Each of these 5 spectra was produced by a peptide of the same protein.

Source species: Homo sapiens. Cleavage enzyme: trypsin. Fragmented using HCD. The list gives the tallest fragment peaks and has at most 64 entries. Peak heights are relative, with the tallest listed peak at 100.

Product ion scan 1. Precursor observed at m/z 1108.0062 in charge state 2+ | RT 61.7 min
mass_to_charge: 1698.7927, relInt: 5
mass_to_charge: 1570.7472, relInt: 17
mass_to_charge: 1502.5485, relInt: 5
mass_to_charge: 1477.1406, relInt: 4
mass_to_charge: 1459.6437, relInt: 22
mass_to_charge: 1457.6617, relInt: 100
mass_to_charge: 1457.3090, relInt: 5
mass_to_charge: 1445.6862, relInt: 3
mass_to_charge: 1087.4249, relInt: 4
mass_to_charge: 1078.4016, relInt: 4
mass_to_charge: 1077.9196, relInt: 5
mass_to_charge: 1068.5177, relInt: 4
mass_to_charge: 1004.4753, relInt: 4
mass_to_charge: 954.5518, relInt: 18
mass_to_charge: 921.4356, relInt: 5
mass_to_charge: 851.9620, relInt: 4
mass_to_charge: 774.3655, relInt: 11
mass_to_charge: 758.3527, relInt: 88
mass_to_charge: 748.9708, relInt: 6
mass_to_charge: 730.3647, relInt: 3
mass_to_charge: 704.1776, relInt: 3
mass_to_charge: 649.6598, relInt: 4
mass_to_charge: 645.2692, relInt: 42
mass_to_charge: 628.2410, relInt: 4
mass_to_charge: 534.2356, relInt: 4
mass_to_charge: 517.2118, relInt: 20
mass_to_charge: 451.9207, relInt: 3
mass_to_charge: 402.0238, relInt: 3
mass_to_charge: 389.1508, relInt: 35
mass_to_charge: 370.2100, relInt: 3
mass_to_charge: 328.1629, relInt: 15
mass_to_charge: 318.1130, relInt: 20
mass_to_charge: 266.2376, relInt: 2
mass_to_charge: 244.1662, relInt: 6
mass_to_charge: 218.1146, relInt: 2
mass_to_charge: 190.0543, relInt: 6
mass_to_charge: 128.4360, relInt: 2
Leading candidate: [Acetyl]-M[Oxidation]QAQQLPYEFFSEENAPK
Reliability: high, 99%
Labelled peaks: 190.0543 b1; 244.1662 y2; 318.1130 b2; 328.1629 int QAQ; 370.2100 int QQL; 389.1508 b3; 517.2118 b4; 628.2410 b5-NH3; 645.2692 b5; 758.3527 b6; 774.3655 y7; 921.4356 y8; 1004.4753 y17-H2O^2; 1457.6617 y12; 1570.7472 y13; 1698.7927 y14

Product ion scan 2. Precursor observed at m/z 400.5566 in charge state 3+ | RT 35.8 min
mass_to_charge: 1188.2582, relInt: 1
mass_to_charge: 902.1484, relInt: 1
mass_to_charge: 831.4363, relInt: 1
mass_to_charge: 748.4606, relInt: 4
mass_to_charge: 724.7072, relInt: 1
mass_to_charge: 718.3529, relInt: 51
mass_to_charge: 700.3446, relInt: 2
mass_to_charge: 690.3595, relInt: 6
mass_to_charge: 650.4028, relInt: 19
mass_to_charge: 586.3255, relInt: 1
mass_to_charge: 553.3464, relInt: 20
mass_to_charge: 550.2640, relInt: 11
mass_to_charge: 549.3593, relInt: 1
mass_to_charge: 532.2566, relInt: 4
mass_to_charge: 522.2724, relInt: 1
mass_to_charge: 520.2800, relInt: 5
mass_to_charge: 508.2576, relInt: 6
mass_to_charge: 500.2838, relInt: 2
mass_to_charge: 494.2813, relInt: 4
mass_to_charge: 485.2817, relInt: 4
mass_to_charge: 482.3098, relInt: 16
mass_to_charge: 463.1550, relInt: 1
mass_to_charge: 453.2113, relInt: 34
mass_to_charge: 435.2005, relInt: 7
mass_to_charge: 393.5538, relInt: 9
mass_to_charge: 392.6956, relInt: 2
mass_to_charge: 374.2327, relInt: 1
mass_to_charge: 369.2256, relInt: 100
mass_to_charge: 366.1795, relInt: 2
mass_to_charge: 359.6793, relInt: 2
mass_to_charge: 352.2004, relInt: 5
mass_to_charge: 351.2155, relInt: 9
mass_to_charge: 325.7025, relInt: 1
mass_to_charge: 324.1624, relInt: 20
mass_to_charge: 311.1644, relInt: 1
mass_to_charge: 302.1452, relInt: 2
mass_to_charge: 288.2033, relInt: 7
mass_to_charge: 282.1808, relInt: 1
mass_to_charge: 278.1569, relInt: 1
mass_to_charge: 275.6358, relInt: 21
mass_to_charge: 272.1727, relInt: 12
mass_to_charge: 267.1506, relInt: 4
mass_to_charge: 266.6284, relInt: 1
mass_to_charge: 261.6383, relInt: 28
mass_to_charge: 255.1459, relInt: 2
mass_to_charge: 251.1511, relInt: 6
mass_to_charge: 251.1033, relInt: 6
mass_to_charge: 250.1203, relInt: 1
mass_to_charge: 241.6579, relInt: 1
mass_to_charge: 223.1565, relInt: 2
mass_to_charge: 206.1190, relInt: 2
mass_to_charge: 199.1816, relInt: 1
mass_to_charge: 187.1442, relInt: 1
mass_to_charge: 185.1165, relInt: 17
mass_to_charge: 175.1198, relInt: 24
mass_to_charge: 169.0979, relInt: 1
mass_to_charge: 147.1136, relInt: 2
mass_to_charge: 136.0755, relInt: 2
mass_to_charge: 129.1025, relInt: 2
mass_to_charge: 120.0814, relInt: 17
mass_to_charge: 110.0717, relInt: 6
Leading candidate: HLDSPPAIPPR
Reliability: high, 99%
Labelled peaks: 110.0717 imm(H); 169.0979 int PA; 175.1198 y1; 185.1165 y3^2; 223.1565 a2; 241.6579 y4^2; 251.1511 b2; 255.1459 y2-NH3; 266.6284 b5-H2O^2; 272.1727 y2; 275.6358 b5^2; 282.1808 int PAI; 324.1624 b6^2; 325.7025 y6^2; 351.2155 y3-H2O; 352.2004 y3-NH3; 359.6793 b7^2; 366.1795 b3; 369.2256 y3; 374.2327 y7^2; 435.2005 b4-H2O; 453.2113 b4; 482.3098 y4; 522.2724 a5; 532.2566 b5-H2O; 550.2640 b5; 553.3464 y5; 650.4028 y6; 690.3595 a7; 700.3446 b7-H2O; 718.3529 b7; 831.4363 b8

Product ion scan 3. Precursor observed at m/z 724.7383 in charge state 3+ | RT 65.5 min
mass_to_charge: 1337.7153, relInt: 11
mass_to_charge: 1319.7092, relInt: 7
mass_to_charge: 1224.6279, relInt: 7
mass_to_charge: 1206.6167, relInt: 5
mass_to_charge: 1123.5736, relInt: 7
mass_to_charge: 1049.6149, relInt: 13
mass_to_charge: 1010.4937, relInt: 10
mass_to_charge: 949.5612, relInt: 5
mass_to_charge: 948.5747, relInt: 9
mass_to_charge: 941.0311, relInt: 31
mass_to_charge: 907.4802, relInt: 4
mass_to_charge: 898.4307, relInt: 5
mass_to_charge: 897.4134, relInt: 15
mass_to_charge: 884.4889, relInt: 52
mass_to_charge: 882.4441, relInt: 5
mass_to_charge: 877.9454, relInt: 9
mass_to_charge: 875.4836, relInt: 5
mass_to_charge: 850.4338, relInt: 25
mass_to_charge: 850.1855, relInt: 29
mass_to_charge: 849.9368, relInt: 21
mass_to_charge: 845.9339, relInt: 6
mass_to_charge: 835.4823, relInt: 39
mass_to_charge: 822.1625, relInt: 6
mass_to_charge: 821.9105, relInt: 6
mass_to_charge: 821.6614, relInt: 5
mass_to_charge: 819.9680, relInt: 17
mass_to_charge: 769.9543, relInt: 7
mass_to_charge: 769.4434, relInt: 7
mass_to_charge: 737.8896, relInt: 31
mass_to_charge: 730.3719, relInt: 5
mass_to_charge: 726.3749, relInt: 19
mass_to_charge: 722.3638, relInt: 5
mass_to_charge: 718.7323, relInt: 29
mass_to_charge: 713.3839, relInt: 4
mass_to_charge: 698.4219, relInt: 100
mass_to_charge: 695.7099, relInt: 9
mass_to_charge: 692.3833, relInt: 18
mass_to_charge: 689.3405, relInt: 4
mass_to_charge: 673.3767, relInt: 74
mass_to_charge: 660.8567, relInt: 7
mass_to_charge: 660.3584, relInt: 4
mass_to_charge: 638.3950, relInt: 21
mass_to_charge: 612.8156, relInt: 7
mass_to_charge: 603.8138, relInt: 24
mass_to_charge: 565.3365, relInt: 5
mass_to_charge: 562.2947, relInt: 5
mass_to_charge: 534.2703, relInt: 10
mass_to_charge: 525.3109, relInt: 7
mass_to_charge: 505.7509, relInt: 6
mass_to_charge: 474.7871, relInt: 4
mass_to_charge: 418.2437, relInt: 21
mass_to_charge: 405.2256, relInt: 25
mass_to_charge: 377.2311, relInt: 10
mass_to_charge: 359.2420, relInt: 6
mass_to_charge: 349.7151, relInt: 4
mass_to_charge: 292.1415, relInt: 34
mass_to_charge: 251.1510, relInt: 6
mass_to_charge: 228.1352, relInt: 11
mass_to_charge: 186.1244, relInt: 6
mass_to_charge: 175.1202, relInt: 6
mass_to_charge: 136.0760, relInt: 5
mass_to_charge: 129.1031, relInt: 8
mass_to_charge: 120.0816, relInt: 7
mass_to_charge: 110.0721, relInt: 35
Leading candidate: PGHIETFDLLTLHPIEIAR
Reliability: fairly high, 90%
Labelled peaks: 110.0721 imm(H); 120.0816 imm(F); 175.1202 y1; 251.1510 int HI; 292.1415 b3; 349.7151 y6^2; 359.2420 y3; 377.2311 a4; 405.2256 b4; 418.2437 y7^2; 474.7871 y8^2; 505.7509 b9^2; 525.3109 y9^2; 534.2703 b5; 562.2947 b10^2; 603.8138 b11-H2O^2; 612.8156 b11^2; 638.3950 y11^2; 660.3584 b12-H2O^2; 673.3767 y17^3; 692.3833 y18^3; 698.4219 y6; 718.7323 precursor-H2O^3; 737.8896 b13^2; 769.4434 y13^2; 819.9680 y14^2; 835.4823 y7; 875.4836 y15-H2O^2; 884.4889 y15^2; 897.4134 b8; 907.4802 b16^2; 941.0311 y16^2; 948.5747 y8; 1010.4937 b9; 1049.6149 y9; 1123.5736 b10; 1206.6167 b11-H2O; 1224.6279 b11; 1319.7092 b12-H2O; 1337.7153 b12

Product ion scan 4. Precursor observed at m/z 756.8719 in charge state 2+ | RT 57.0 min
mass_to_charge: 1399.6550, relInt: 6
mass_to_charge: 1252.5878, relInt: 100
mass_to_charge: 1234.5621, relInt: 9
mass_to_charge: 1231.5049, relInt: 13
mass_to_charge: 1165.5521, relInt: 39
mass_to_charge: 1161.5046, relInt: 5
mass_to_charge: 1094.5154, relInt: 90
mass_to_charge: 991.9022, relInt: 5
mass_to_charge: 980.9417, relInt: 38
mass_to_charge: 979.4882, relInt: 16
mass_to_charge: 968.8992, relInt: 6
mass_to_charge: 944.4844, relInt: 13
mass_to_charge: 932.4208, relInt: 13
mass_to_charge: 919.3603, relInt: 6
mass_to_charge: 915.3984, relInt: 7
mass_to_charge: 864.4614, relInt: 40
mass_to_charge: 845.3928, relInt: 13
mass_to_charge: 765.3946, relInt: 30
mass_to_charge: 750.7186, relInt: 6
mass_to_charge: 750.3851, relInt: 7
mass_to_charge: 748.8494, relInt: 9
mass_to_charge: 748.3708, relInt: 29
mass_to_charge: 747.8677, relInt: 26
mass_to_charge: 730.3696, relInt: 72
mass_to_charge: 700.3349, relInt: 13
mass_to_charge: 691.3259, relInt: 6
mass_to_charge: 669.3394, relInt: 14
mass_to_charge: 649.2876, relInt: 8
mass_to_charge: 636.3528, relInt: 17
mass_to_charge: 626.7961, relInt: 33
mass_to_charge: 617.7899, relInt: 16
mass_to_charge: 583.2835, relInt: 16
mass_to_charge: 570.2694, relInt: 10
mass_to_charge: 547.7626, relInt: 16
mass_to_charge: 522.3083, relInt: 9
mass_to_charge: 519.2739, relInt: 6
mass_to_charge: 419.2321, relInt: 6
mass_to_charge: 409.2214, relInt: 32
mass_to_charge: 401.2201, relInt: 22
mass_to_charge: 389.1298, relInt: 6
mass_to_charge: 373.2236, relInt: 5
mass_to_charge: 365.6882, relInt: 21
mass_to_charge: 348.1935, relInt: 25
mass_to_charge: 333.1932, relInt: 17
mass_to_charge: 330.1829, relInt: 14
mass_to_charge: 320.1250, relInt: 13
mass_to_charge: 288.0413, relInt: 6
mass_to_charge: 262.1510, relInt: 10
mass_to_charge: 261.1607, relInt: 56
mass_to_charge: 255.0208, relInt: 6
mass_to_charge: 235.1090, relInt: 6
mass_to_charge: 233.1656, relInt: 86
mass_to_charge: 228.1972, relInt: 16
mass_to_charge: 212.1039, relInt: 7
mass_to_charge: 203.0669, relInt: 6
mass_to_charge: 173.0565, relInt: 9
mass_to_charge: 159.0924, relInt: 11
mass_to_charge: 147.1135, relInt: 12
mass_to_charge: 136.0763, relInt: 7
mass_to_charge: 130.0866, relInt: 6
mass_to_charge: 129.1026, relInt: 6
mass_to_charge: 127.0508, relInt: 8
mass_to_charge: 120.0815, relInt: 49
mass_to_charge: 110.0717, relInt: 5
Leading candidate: LFSAN[Deamidated]DVENIFSR
Reliability: high, 99%
Labelled peaks: 120.0815 imm(F); 233.1656 a2; 235.1090 int FS; 261.1607 b2; 262.1510 y2; 330.1829 b3-H2O; 348.1935 b3; 389.1298 int SAN[Deamidated]D; 401.2201 b4-H2O; 409.2214 y3; 419.2321 b4; 522.3083 y4; 547.7626 y9^2; 583.2835 y10^2; 617.7899 y11-H2O^2; 626.7961 y11^2; 636.3528 y5; 649.2876 b6; 691.3259 y12-H2O^2; 700.3349 y12^2; 747.8677 precursor-H2O^2; 748.3708 precursor-H2O^2 M+1; 765.3946 y6; 864.4614 y7; 979.4882 y8; 1094.5154 y9; 1165.5521 y10; 1234.5621 b11-NH3; 1252.5878 y11; 1399.6550 y12

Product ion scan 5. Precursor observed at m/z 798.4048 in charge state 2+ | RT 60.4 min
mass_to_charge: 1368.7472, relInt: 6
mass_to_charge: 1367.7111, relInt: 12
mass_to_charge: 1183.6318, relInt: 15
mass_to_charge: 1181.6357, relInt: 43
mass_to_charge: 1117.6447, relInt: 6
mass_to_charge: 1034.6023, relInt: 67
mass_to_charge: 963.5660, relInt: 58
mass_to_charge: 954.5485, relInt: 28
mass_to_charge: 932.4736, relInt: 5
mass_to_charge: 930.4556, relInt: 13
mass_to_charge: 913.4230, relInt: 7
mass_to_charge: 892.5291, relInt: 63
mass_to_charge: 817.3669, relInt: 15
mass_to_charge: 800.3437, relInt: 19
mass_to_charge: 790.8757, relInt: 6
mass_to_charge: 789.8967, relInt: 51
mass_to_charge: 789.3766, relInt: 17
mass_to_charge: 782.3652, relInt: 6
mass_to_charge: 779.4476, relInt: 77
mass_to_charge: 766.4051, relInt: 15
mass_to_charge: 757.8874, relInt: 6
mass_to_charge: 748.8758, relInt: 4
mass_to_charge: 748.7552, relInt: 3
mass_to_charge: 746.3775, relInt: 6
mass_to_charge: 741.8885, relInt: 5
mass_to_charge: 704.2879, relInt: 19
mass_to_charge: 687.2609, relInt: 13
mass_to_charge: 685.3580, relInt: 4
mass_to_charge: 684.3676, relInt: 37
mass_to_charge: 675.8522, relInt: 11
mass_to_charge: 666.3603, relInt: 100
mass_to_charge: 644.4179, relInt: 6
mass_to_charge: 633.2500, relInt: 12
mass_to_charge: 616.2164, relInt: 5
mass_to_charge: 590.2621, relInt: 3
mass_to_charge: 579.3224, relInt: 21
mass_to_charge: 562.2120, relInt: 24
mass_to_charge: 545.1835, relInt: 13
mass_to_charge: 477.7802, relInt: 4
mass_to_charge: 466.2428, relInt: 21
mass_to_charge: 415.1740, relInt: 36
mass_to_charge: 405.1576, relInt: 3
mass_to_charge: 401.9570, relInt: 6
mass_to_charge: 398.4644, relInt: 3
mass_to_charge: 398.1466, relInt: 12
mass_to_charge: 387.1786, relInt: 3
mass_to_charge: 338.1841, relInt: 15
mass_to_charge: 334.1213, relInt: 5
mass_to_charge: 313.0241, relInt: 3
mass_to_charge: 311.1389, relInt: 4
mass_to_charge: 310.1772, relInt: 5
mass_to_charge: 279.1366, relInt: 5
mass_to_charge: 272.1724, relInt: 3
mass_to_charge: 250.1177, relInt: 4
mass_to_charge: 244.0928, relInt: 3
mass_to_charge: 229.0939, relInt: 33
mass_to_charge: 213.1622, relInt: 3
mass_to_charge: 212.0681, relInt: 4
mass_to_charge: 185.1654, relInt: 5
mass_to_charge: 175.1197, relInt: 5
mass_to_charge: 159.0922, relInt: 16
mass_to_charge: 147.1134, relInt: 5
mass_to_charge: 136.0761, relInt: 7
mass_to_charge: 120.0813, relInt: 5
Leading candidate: NNWM[Oxidation]AALISLQYR
Reliability: high, 99%
Labelled peaks: 136.0761 imm(Y); 159.0922 imm(W); 175.1197 y1; 212.0681 b2-NH3; 229.0939 b2; 334.1213 int WM[Oxidation]; 338.1841 y2; 387.1786 a3; 398.1466 b3-NH3; 405.1576 int WM[Oxidation]A; 415.1740 b3; 466.2428 y3; 545.1835 b4-NH3; 562.2120 b4; 579.3224 y4; 616.2164 b5-NH3; 633.2500 b5; 666.3603 y5; 675.8522 y11-NH3^2; 684.3676 y11^2; 687.2609 b6-NH3; 704.2879 b6; 766.4051 precursor-CH4SO^2; 779.4476 y6; 789.3766 a7; 789.8967 precursor-NH3^2; 800.3437 b7-NH3; 817.3669 b7; 892.5291 y7; 913.4230 b8-NH3; 930.4556 b8; 963.5660 y8; 1034.6023 y9; 1117.6447 y10-CH4SO; 1181.6357 y10; 1367.7111 y11

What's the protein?
Son of sevenless homolog 1 (SOS1, Q07889).

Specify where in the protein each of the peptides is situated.
MQAQQLPYEFFSEENAPK (1-18), LFSANDVENIFSR (236-248), NNWMAALISLQYR (535-547), PGHIETFDLLTLHPIEIAR (768-786), HLDSPPAIPPR (1175-1185).

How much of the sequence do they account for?
Residues covered: 74; residues in the protein: 1333; coverage: 6%.